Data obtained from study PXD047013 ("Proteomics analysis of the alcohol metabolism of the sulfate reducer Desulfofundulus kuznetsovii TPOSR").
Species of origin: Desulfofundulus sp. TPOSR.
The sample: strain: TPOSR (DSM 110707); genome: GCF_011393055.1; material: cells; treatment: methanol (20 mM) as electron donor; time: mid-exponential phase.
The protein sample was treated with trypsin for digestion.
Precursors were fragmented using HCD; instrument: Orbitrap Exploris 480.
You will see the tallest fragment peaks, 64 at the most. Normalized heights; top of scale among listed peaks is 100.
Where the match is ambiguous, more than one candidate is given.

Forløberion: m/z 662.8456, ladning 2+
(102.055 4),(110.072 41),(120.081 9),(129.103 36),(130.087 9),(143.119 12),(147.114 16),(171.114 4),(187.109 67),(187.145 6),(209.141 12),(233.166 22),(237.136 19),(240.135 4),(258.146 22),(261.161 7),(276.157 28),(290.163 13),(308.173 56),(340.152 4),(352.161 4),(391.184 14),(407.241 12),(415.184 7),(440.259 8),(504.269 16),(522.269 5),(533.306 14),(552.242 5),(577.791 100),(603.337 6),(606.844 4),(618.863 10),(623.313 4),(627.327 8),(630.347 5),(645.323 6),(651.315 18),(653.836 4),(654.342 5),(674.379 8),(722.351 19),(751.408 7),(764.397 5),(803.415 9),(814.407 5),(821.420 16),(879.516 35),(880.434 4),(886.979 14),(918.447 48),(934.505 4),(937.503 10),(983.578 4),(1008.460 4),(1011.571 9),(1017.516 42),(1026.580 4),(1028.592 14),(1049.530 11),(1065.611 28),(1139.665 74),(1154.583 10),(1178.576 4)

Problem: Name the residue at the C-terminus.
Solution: That is lysine (K).

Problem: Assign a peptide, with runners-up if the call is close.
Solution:
1) AVHVDEAVLDEK	secure

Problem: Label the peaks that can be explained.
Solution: 102.055 -> immonium E, 110.072 -> immonium H, 129.103 -> y1-18, 130.087 -> y1-17, 143.119 -> a2, 147.114 -> y1, 171.114 -> b2, 209.141 -> int(VH-28), 237.136 -> int(VH), 258.146 -> y2-18, 276.157 -> y2, 290.163 -> b3-18, 308.173 -> b3, 352.161 -> int(HVD), 391.184 -> y3, 407.241 -> b4, 415.184 -> int(VDEA), 504.269 -> y4, 522.269 -> b5, 577.791 -> y10^2, 603.337 -> y5, 627.327 -> y11^2, 651.315 -> b6, 653.836 -> p-18^2, 654.342 -> p-18^2 iso1, 674.379 -> y6, 722.351 -> b7, 803.415 -> y7, 821.420 -> b8, 918.447 -> y8, 934.505 -> b9, 1017.516 -> y9, 1049.530 -> b10, 1154.583 -> y10, 1178.576 -> b11